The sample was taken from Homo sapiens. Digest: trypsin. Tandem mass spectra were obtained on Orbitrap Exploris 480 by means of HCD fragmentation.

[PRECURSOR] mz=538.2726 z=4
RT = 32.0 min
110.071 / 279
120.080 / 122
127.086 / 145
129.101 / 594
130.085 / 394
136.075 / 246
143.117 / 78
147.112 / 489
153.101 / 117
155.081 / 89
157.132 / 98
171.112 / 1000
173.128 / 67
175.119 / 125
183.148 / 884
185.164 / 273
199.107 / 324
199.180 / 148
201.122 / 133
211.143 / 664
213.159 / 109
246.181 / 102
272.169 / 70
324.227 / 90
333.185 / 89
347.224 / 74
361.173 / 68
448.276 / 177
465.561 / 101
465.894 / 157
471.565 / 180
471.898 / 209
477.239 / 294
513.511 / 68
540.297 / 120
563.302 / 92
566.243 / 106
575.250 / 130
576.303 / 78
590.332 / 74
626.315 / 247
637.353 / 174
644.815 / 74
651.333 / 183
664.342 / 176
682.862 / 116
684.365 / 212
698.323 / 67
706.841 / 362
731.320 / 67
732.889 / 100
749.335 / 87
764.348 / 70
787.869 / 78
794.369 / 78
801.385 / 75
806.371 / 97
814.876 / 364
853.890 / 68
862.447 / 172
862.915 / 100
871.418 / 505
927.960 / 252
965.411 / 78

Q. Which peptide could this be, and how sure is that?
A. TPPLITDYREYHTDTTVK
Conf.: 0.99
Lower-ranked matches: none

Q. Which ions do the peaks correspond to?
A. 171.112 a2, 183.148 internal-PL-CO, 211.143 internal-PL, 129.101 y1-H2O, 871.418 y14++, 147.112 y1, 130.085 y1-NH3, 814.876 y13++, 706.841 y11++, 199.107 b2, 110.071 immonium H, 927.960 y15++, 136.075 immonium Y, 471.898 y11+++ 13C, 651.333 y16+++, 471.565 y11+++, 448.276 y4, 664.342 y6, 637.353 internal-PPLITD, 201.122 internal-TV, 540.297 internal-PLITD, 246.181 y2, 862.915 y14-NH3++, 806.371 y13-NH3++, 563.302 y5, 324.227 internal-PLI, 347.224 y3, 764.348 y12++, 173.128 internal-TV-CO, 698.323 y11-NH3++

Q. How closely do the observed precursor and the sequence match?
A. Calc. m/z 538.2746, error -3.6 ppm.

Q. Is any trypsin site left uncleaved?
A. The missed-cleavage count is 1, with no cut after R9.

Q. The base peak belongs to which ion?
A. The ion at m/z 171.112 is a2, corresponding to the first 2 residues (TP), charge 1+, minus CO.

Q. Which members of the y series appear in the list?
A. y1, y2, y3, y4, y5, y6, y11, y12, y13, y14, y15 and y16.